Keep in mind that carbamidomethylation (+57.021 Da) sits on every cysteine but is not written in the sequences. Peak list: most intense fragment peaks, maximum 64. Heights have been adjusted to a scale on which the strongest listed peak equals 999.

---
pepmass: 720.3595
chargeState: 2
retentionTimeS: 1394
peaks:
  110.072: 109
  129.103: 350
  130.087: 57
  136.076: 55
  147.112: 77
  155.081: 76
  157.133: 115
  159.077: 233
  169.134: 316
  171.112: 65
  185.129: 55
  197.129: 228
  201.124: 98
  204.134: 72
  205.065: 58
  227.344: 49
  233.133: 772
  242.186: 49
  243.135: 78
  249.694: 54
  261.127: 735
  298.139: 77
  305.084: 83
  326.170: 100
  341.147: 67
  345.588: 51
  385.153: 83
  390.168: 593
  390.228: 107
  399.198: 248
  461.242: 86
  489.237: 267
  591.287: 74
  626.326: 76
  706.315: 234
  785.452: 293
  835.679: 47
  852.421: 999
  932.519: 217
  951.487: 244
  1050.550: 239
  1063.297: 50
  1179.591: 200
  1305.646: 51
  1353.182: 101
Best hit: M(ox)LEVVPENIHDK (0.90)
Measured neutral mass: 1438.704 Da
Residues whose order the peaks leave open: M1-L2, P6-E7, N8-I9, H10-D11
Peaks accounted for: 110.072 immonium H; 129.103 y_1-18; 130.087 y_1-17; 147.112 y_1; 197.129 b_2-64; 233.133 a_2; 243.135 int LE; 261.127 b_2; 326.170 b_3-64; 341.147 int PEN; 390.168 b_3; 399.198 y_3; 461.242 a_4; 489.237 b_4; 591.287 int PENIH; 626.326 y_5; 706.315 int PENIHD; 852.421 y_7; 951.487 y_8; 1050.550 y_9; 1179.591 y_10

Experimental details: The sample originates from Sordaria macrospora. Conditions of this sample: genotype: wild type; medium: SWG medium. The digest was prepared with trypsin. The spectra come from Q Exactive HF, and fragmentation was by HCD.